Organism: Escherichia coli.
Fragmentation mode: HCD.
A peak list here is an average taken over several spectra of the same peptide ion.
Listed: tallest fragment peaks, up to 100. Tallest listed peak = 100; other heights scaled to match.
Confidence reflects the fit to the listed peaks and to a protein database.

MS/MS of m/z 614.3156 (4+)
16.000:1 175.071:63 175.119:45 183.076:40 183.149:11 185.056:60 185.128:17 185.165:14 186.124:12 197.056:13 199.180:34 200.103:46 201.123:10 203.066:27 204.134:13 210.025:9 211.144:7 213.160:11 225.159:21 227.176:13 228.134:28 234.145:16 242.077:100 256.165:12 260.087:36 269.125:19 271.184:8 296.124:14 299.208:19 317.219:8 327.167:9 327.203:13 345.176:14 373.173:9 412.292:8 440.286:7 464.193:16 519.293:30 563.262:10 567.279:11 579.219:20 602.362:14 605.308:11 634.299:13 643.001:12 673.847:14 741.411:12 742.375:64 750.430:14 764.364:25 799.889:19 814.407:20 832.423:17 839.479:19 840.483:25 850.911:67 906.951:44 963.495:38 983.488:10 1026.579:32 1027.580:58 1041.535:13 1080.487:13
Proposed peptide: DSGLGVLITDHNVRETLAVC[Carbamidomethyl]ER
Estimated confidence: 99%
Close rivals: nothing close
Chemical formula: C102H172N32O36S; Monoisotopic mass: 2453.2333 Da; Matched intensity: 50%; From protein: Lipopolysaccharide export system ATP-binding protein LptB (lptB, P0A9V1); Location: 185-206; Residues the ladder does not order: D1-S2, G5-V6, I8-T9, N12-L17, C20-E21
Assigned peaks: 242.077 = b(3)-H2O+, 742.375 = y(12)++, 175.071 = a(2)+, 185.056 = b(2)-H2O+, 175.119 = y(1)+, 906.951 = y(15)++, 963.495 = y(16)++, 260.087 = b(3)+, 199.180 = int. LI-CO, 228.134 = int. GLG, 203.066 = b(2)+, 799.889 = y(13)++, 185.128 = int. LA, 464.193 = y(3)+, 185.165 = int. VL-CO, 673.847 = y(11)++, 345.176 = a(4)+, 327.203 = int. GLGV, 634.299 = y(5)+, 227.176 = int. LI, 1041.535 = y(18)++, 213.160 = int. VL, 563.262 = y(4)+, 373.173 = b(4)+